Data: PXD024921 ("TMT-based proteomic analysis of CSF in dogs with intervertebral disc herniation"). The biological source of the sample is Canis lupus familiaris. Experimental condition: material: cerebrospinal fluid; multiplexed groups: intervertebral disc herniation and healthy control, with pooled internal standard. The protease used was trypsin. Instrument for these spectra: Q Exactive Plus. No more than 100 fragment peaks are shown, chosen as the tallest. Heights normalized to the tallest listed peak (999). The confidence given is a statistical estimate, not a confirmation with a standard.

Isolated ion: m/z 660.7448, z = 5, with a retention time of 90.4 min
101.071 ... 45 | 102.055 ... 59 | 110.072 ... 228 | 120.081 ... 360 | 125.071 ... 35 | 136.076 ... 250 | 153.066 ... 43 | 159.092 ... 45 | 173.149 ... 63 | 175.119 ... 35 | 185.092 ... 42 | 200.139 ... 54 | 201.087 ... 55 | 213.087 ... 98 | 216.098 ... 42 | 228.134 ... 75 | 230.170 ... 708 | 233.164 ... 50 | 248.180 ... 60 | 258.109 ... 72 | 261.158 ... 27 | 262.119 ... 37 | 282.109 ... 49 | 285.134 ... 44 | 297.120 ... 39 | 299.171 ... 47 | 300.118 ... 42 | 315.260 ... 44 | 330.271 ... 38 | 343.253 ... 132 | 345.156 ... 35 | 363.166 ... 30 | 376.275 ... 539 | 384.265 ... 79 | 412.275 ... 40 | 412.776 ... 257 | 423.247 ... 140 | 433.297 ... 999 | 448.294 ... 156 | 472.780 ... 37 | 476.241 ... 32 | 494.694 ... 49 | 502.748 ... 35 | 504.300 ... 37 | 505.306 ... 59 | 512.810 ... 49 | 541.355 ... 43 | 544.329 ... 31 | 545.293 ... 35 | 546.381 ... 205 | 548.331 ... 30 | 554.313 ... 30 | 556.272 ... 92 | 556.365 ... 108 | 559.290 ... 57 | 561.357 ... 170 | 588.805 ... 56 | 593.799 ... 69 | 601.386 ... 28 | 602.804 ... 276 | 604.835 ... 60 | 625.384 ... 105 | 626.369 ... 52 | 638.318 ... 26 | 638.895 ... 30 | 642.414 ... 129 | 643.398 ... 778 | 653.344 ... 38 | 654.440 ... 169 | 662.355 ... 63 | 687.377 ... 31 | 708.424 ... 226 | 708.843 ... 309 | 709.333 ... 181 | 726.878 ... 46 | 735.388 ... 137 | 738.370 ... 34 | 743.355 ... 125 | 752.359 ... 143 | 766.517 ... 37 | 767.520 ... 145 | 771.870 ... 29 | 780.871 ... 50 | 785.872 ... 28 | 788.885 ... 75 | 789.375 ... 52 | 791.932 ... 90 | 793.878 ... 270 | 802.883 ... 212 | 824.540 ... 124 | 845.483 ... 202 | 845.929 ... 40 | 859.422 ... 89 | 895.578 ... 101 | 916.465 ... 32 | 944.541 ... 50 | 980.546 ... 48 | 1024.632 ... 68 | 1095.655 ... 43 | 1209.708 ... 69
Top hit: [TMT6plex]-MDRPMSGISPDSTLLFNTYVHFQGK[TMT6plex] [99%]
Formula: C142[13C]8H233N35[15N]2O42S2
Share of listed intensity explained: 58%
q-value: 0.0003
Fragment ions: 433.297 = y2, 230.170 = whole tag, 376.275 = y1, 120.081 = Imm-F, 708.843 = b11^2, 602.804 = b9^2, 793.878 = b13-H2O^2, 136.076 = Imm-Y, 110.072 = Imm-H, 708.424 = y4, 802.883 = b13^2, 845.483 = y5, 561.357 = y3, 752.359 = b12^2, 423.247 = y5^2, 735.388 = y10^2, 743.355 = b12-H2O^2, 213.087 = int. PD, 791.932 = y11^2, 859.422 = b14^2, 593.799 = b9-H2O^2, 604.835 = y8^2, 559.290 = b8^2, 944.541 = y6, 233.164 = int. LF-CO, 282.109 = int. SPD-H2O, 726.878 = y10-NH3^2, 101.071 = Imm-Q, 285.134 = int. HF, 185.092 = int. SP, 216.098 = int. NT, 300.118 = int. SPD, 653.344 = y9-NH3^2, 262.119 = int. FN, 472.780 = y6^2, 502.748 = b7^2, 345.156 = int. FNT-H2O, 476.241 = b2, 544.329 = y3-NH3, 554.313 = y7^2, 363.166 = int. FNT, 261.158 = int. LF